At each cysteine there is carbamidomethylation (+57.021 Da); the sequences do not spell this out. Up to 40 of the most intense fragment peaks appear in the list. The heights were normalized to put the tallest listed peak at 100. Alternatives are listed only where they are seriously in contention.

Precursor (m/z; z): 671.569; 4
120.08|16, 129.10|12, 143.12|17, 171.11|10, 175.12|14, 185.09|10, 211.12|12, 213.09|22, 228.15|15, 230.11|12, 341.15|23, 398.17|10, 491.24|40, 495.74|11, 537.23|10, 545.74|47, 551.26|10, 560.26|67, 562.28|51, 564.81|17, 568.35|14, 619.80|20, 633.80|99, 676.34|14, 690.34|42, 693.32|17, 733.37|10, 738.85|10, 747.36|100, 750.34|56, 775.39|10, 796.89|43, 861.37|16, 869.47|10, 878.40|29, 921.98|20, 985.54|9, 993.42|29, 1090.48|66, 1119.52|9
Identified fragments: 175.12: y1, 491.24: y4, 562.28: y5, 693.32: y6, 750.34: y7, 878.40: y8, 993.42: y9, 1090.48: y10, 545.74: y10^2, 228.15: b2, 775.39: b7, 495.74: b9^2, 1119.52: b10, 560.26: b10^2, 633.80: b11^2, 690.34: b12^2, 747.36: b13^2, 796.89: b14^2, 861.37: y8-17, 537.23: y10-17^2, 211.12: b2-17, 551.26: b10-18^2, 738.85: b13-17^2, 185.09: internal PS, 213.09: internal PD, 341.15: internal PDQ, 398.17: internal PDQG, 120.08: F immonium
Candidates, best first: {"ARPPSEHNTEFLNVPDQGMAGMQR as its M+1 isotope": "probable"}
Molecular formula: C112H176N36O37S2
Bonds covered: 15 of 23
Protein match: Unconventional myosin-If (MYO1F, O00160)
Protein's organism: Homo sapiens
Order taken from the database: A1-R2, P3-H7, N8-T9, G21-Q23

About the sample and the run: The origin of the sample is Homo sapiens. Experimental condition: material: kidney tissue; method: LC-MS/MS, Q Exactive HF. Peptides were produced with trypsin as the protease. Fragmentation | HCD.